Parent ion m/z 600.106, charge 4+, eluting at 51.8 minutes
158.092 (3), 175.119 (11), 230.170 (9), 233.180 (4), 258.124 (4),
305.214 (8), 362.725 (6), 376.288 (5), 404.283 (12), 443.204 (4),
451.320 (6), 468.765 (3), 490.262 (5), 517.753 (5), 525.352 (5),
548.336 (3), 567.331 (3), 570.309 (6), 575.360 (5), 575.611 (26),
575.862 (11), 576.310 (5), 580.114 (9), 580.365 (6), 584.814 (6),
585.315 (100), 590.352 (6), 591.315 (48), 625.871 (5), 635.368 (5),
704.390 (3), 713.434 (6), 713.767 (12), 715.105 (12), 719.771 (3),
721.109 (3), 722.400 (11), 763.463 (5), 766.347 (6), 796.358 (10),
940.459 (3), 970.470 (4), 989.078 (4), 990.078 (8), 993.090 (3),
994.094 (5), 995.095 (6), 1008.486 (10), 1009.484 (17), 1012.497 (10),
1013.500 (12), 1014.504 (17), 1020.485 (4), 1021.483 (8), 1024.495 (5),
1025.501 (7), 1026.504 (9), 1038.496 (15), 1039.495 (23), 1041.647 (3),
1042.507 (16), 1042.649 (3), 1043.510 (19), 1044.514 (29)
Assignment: (+304.21)-K(+304.21)EANQAPK(+304.21)S(+79.97)K(+304.21) (confidence 90%)
Modifications: a TMTpro tag on the N-terminus, a TMTpro tag on K1, a TMTpro tag on K8, phosphorylation on S9 and a TMTpro tag on K10; Calculated monoisotopic mass: 2396.3935 Da; Backbone bonds with an ion: 3 of 9; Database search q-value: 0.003; Protein match: Leucine-rich repeat-containing protein 59 (Lrrc59, Q922Q8); Protein positions: 219-228; Species: Mus musculus
Labelled peaks: {"tag ion": 305.214, "y1": 451.320, "y4-98^2": 525.352, "p-98^4": 575.611, "p-98^4 13C": 575.862, "b5^2": 590.352, "b6^2": 625.871, "y7-17^2": 722.400}

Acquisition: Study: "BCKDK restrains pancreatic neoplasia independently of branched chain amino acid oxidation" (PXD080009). Material from Mus musculus was analysed. Recorded for this sample: material: pancreas tissue; extract: phosphopeptide enrichment (Fe-NTA). The enzyme used for digestion was trypsin. Recorded with HCD fragmentation (instrument: Orbitrap Fusion Lumos).